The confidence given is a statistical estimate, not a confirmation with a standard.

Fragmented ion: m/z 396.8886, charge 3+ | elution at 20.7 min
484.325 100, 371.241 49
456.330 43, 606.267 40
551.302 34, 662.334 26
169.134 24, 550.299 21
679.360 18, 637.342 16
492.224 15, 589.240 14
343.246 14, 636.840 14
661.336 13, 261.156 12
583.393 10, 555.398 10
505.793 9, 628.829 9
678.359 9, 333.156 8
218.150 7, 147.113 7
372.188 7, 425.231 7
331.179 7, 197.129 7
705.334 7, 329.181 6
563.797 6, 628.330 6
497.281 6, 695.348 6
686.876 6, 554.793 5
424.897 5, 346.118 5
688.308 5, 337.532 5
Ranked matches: {"RTLLVNCQNK": "99%"}
Bonds covered: 6 of 9
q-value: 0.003
Residues whose order the peaks leave open: R1-L3, C7-Q8
Peaks accounted for:
484.325	b4
371.241	b3
456.330	a4
606.267	y5
492.224	y4
589.240	y5-NH3
343.246	a3
261.156	y2
583.393	b5
555.398	a5
147.113	y1
372.188	y3-NH3
705.334	y6
346.118	internal NCQ
688.308	y6-NH3

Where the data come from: The study's record names Homo sapiens and Mus musculus. Recorded for this sample: genotype: JMJD5 wild type. Digestion was done with trypsin. These are HCD spectra acquired on Orbitrap Fusion Lumos.